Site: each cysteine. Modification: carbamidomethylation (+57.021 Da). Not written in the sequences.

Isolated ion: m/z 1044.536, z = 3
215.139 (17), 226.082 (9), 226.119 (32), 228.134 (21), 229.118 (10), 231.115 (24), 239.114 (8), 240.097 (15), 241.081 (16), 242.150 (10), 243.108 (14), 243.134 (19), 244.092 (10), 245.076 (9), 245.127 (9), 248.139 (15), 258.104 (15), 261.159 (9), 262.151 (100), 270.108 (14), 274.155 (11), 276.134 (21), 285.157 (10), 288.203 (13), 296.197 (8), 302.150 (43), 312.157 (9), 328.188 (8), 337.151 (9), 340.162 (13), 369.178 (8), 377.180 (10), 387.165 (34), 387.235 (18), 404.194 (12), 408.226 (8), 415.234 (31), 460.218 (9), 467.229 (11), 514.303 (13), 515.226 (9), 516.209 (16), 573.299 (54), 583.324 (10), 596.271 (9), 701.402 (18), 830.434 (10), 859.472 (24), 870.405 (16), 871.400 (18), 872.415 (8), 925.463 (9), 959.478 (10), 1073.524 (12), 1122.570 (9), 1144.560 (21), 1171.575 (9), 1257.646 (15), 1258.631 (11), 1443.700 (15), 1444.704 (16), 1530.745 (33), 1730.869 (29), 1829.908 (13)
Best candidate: QFQEQNLPGFLVSLSGELANEEKPVDSR
Assignment confidence: 0.90
Modified residues: none; Molecular formula: C137H215N37O47; Calculated mass: 3130.5571 Da; Matched intensity: 67%; Bonds covered: 16 of 27; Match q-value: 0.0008; Order taken from the database: Q1-F2, E4-L7, P8-L11, S13-L14, G16-E17, P24-V25, S27-R28
Annotated peaks:
| m/z | ion |
|---|---|
| 215.14 | int(EL-CO) |
| 226.08 | int(NE-H2O) |
| 228.13 | int(NL) |
| 243.11 | int(QN) |
| 243.13 | int(EL) |
| 244.09 | int(NE) |
| 245.13 | y2-NH3+ |
| 248.14 | a2+ |
| 261.16 | int(FL) |
| 262.15 | y2+ |
| 276.13 | b2+ |
| 302.15 | int(PGF) |
| 312.16 | int(PVD) |
| 377.18 | y3+ |
| 387.17 | b3-NH3+ |
| 404.19 | b3+ |
| 415.23 | int(LPGF) |
| 514.30 | int(PGFLV) |
| 515.23 | b4-H2O+ |
| 516.21 | b4-NH3+ |
| 573.30 | y5+ |
| 701.40 | y6+ |
| 830.43 | y7+ |
| 870.41 | b7-H2O+ |
| 871.40 | b7-NH3+ |
| 959.48 | y8+ |
| 1073.52 | y9+ |
| 1122.57 | y21++ |
| 1144.56 | y10+ |
| 1171.58 | b10-H2O+ |
| 1257.65 | y11+ |
| 1443.70 | y13+ |
| 1444.70 | y13+ isotope |
| 1530.75 | y14+ |
| 1730.87 | y16+ |
| 1829.91 | y17+ |

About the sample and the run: The proteins were cleaved with trypsin. MS2 fragmentation method: HCD.